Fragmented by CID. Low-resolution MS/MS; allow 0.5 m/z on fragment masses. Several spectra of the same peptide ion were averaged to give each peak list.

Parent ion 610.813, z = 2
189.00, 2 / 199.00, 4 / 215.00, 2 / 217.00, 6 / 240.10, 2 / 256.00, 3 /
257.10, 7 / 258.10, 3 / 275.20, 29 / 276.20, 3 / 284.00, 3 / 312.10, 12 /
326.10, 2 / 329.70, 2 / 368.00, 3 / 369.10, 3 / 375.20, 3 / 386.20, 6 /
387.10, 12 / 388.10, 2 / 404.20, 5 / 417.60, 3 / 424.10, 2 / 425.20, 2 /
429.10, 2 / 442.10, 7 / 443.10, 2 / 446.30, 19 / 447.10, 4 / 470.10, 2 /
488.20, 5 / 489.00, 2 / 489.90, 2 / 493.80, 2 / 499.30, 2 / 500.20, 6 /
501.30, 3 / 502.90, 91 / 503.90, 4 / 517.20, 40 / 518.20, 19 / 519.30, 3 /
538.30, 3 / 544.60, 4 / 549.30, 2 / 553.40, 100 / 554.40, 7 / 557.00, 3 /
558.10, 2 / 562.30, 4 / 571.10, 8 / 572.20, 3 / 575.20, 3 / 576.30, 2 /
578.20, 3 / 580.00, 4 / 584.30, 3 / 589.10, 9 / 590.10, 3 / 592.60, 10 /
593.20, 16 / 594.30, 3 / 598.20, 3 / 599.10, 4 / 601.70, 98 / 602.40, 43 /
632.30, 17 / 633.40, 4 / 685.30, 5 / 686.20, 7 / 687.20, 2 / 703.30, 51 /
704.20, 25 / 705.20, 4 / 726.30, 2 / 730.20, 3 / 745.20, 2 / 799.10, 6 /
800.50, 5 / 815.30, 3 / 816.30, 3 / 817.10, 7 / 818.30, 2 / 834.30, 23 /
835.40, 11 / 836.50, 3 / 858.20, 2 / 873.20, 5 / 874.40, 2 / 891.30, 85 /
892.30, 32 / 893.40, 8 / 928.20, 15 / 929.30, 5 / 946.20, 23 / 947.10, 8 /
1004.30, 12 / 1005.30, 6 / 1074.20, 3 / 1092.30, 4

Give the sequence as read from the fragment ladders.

The neutral mass of the precursor (m/z 610.813, 2+) is 1219.611 Da.

With water plus a proton (19.018) as the starting point, the y ladder from the C-terminus reads:
y2 275.20: +256.18 = maybe K/Q + K/Q
y3 404.20: +129.00 = E
y4 517.20: +113.00 = L/I
y5 632.30: +115.10 = D
y6 703.30: +71.00 = A
y7 834.30: +131.00 = M
y8 891.30: +57.00 = G
y9 1004.30: +113.00 = L/I
From the final y ion to the whole peptide (MH+): 216.32 = a gap that could be C + L/I, or D + T, or E + S

Beginning at a proton (1.007), read the b ions from the N-terminus:
b2 217.00: +215.99 = a gap that could be C + L/I, or D + T, or E + S
b4 387.10: +170.10 = a gap that could be A + V, or G + L/I
b6 589.10: +202.00 = a gap that could be A + M, or C + V, or D + S, or T + T
b7 704.20: +115.10 = D
b9 946.20: +242.00 = a gap that could be E + L/I, or K/Q + N
Between the last b ion and the whole peptide (MH+ - H2O): 256.41 = maybe K/Q + K/Q

So far the sequence reads [215.99 Da]LGMADLE[256.18 Da], with masses in place of the unread parts. Mass does not tell L from I, so L stands for either.

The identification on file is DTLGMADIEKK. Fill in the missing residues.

DT weighs 216.075, for the gap of 215.99.
KK weighs 256.190, for the gap of 256.18.
Total: 1219.612 Da calculated, 1219.611 Da from the precursor.

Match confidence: 99%
Peak identities:
a2	189.00
b2-H2O	199.00
b2	217.00
y2-H2O	257.10
y2	275.20
b3-H2O	312.10
b4	387.10
b4 13C	388.10
y3	404.20
y8^2	446.30
y9^2	502.90
y4	517.20
y10^2	553.40
b6-H2O	571.10
b6-H2O 13C	572.20
b6	589.10
b6 13C	590.10
p-H2O^2	601.70
y5	632.30
y5 13C	633.40
y6-H2O	685.30
y6	703.30
b7	704.20
b7 13C	705.20
y7-H2O	816.30
y7	834.30
y7 13C	835.40
y8	891.30
y8 13C	892.30
b9	946.20
b9 13C	947.10
y9	1004.30
y9 13C	1005.30